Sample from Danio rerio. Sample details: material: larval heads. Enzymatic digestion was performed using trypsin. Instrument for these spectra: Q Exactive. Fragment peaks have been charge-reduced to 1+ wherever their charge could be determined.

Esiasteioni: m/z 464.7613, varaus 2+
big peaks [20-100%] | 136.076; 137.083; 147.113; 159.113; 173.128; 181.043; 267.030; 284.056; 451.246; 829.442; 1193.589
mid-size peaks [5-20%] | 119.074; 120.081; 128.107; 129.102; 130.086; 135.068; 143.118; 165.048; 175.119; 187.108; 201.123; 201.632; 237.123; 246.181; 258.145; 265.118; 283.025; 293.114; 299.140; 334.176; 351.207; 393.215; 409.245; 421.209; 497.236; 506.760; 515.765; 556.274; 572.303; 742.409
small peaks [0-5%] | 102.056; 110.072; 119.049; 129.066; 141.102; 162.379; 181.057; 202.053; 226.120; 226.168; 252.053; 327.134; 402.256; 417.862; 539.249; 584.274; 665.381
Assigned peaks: imm Y 136.076, y7 829.442, a2 159.113, y1 147.113, y6 742.409, y1-H2O 129.102, int SGL 258.145, int GLY 334.176, y3 409.245, int SGLY 421.209, y2 246.181, y4 572.303, b2 187.108, y1-NH3 130.086, int GLYY 497.236, b3-H2O 226.120
Proposed sequence: VSGLYYVK, probability 99%
Monoisotopic mass: 927.5066 Da; Precursor mass error: +1.6 ppm; Intensity explained: 36%; Backbone bonds with an ion: 6 of 7; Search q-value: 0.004; Taxon: Danio rerio; Observed mass: 927.508 Da; Order not fixed by the main ion series: G3-L4